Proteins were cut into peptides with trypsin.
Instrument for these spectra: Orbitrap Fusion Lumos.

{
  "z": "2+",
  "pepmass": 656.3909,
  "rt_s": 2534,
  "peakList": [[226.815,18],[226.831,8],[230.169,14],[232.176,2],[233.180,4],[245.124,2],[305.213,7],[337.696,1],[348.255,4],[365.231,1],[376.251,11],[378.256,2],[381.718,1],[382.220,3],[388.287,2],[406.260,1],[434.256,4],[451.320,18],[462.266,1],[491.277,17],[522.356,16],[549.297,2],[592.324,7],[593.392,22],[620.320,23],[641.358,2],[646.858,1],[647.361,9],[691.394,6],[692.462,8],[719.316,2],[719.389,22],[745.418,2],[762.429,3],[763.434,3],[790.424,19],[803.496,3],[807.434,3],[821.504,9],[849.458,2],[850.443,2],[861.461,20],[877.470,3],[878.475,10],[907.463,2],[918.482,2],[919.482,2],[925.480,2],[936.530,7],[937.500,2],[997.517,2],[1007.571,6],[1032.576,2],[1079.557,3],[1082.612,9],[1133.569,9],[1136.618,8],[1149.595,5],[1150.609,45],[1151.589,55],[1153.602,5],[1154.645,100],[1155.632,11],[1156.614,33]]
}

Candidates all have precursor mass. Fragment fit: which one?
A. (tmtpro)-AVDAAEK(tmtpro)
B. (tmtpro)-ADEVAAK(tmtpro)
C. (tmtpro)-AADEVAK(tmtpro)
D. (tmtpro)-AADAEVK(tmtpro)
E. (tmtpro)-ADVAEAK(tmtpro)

Choose B, (tmtpro)-ADEVAAK(tmtpro).

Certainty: near certain, 99%
Assigned peaks: 305.21 = cleaved tag | 348.26 = a1 | 376.25 = b1 | 451.32 = y1 | 491.28 = b2 | 522.36 = y2 | 592.32 = a3 | 593.39 = y3 | 620.32 = b3 | 692.46 = y4 | 719.39 = b4 | 790.42 = b5 | 803.50 = y5-H2O | 821.50 = y5 | 861.46 = b6 | 936.53 = y6
Another precursor seems to contribute: (tmtpro)-EASVASSISR/2 at m/z 655.87, with 462.27 = y4 | 549.30 = y5 | 691.39 = b4 | 762.43 = b5 | 849.46 = b6 | 877.47 = y9